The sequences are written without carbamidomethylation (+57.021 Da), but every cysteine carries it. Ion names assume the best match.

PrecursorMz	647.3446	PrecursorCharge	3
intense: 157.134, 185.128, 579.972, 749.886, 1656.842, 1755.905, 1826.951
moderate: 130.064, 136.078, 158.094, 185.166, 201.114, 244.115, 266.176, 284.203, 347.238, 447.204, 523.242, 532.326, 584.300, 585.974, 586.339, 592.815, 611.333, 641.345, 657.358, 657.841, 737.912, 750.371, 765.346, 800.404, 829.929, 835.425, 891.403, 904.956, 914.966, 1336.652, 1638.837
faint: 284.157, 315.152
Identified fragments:
  136.078 imm Y
  157.134 a2
  158.094 y1-NH3
  185.128 b2
  584.300 y9-NH3(2+)
  585.974 y14(3+)
  592.815 y9(2+)
  641.345 precursor-H2O(3+)
  749.886 y11(2+)
  800.404 y12(2+)
  904.956 y15-H2O(2+)
  1638.837 y13-H2O
  1656.842 y13
  1755.905 y14
  1826.951 y15
What it could be:
* LAVGTWQGIYLMEFRR	good
Calculated monoisotopic mass: 1939.0138 Da | Precursor error: -1.0 ppm | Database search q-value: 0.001 | Neutral mass: 1939.012 Da | Stretches of unproven order: W6-Q7, G8-R16

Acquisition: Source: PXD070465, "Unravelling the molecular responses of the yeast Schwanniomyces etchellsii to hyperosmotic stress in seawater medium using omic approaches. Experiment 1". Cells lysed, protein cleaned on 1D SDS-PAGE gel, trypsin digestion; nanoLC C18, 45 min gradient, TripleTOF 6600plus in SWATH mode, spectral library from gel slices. Conditions of this sample: organism: Schwanniomyces etchellsii; strain: CECT 11406; material: yeast cells. The protease used was trypsin. What were the spectra measured on? TripleTOF 6600+.